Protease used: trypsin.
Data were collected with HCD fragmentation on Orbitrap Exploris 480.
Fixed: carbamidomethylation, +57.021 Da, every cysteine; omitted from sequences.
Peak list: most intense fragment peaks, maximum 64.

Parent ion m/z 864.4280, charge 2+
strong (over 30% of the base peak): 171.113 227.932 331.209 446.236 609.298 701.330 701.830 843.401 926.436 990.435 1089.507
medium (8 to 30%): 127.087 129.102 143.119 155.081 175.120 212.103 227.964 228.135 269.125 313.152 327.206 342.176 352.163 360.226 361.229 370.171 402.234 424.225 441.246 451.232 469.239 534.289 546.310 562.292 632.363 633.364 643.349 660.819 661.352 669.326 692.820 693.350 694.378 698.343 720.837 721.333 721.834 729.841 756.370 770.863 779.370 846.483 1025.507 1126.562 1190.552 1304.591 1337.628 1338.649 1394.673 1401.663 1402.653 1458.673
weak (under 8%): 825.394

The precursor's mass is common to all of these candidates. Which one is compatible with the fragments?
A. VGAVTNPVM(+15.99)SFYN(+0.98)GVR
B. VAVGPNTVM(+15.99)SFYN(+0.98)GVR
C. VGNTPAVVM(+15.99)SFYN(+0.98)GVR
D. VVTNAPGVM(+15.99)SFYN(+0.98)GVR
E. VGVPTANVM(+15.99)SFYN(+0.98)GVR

Pick B, VAVGPNTVM(+15.99)SFYN(+0.98)GVR. b and y ions matched in the spectrum: 12 for A, 17 for B, 9 for C, 8 for D and 8 for E.

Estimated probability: 99%
Fragment annotation: 175.120: y1; 331.209: y3; 446.236: y4; 609.298: y5; 756.370: y6; 843.401: y7; 990.435: y8; 1089.507: y9; 1190.552: y10; 1304.591: y11; 1401.663: y12; 701.330: y12²⁺; 1458.673: y13; 729.841: y13²⁺; 779.370: y14²⁺; 171.113: b2; 327.206: b4; 825.394: y7-H2O; 926.436: y8-CH4SO; 1025.507: y9-CH4SO; 1126.562: y10-CH4SO; 669.326: y12-CH4SO²⁺; 692.820: y12-NH3²⁺; 1394.673: y13-CH4SO; 720.837: y13-H2O²⁺; 721.333: y13-NH3²⁺; 770.863: y14-NH3²⁺; 143.119: a2; 127.087: internal GP-CO; 155.081: internal GP; 212.103: internal PN; 228.135: internal AVG; 269.125: internal GPN; 313.152: internal PNT; 370.171: internal GPNT; 701.830: y12²⁺ iso1; 721.834: y13-NH3²⁺ iso1